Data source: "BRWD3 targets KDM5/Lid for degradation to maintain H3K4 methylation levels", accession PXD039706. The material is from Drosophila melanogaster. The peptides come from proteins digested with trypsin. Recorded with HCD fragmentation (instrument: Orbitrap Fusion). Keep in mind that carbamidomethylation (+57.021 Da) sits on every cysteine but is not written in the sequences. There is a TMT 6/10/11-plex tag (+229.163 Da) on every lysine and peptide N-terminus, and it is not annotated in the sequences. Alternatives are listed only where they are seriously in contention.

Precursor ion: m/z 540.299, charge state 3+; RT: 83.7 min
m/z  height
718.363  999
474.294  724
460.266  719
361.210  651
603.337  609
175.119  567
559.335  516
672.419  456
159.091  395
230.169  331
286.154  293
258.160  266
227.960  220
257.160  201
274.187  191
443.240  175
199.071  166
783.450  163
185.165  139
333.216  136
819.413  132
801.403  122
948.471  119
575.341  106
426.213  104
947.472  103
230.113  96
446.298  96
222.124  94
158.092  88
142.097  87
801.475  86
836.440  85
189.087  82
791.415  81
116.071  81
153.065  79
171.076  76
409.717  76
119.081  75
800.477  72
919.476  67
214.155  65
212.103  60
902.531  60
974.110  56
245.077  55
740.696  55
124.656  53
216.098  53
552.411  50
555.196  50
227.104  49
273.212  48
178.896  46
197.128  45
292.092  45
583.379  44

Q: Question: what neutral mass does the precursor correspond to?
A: Neutral mass: 1617.875 Da; formula: (m/z − 1.00728) × 3.

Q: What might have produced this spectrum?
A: MLEDTQLVWVR
Probability: 99%

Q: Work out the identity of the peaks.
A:
ion	m/z
y1-NH3	158.092
immonium W	159.091
y1	175.119
internal TQ-H2O	212.103
y3-NH3^2	222.124
internal TQ	230.113
intact tag	230.169
internal ED	245.077
y2-NH3	257.160
internal VW-CO	258.160
y2	274.187
internal VW	286.154
a1	333.216
b1	361.210
y3-NH3	443.240
a2	446.298
y3	460.266
b2	474.294
y4	559.335
a3	575.341
b3	603.337
y5	672.419
b4	718.363
y6-NH3	783.450
a5	791.415
y6	800.477
b5-H2O	801.403
b5	819.413
a6	919.476
b6	947.472
b6 13C	948.471

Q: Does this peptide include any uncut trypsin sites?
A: No site was missed.

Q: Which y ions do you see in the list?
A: y1, y2, y3, y4, y5 and y6.

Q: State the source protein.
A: Myosin heavy chain 95F (jar, Q01989), residues 1 to 11.

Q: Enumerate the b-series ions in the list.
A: b1, b2, b3, b4, b5 and b6.